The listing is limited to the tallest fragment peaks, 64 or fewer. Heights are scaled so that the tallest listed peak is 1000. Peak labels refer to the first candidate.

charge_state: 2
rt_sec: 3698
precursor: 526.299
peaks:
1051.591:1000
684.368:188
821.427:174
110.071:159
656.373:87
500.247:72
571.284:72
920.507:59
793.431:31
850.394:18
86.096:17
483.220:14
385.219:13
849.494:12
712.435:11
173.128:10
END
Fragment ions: b3 = 385.219 | b4 = 500.247 | b5 = 571.284 | b6 = 684.368 | b7 = 821.427 | b4-NH3 = 483.220 | a6 = 656.373 | a7 = 793.431 | precursor = 1051.591 | immonium L/I = 86.096 | immonium H = 110.071
Candidates:
1) RLDDAIHVL [very high, 99%]
PTMs: none
Chemical formula: C46H78N14O14
Share of listed intensity explained: 94%
Backbone bonds with an ion: 5 of 8
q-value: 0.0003
Precursor neutral mass: 1050.583 Da
Order taken from the database: R1-D3, V8-L9

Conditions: Source species: Homo sapiens. Conditions of this sample: run type: fraction series; strain: SK-N-MC expressing HLA-A*02:01; material: cells; health: Ewing sarcoma; treatment: untreated; extract: HLA class I peptides (bb7.2 immunoprecipitation); fraction: 3. The peptides went into the measurement without being digested by a protease. The experiment used Orbitrap Fusion as its mass spectrometer.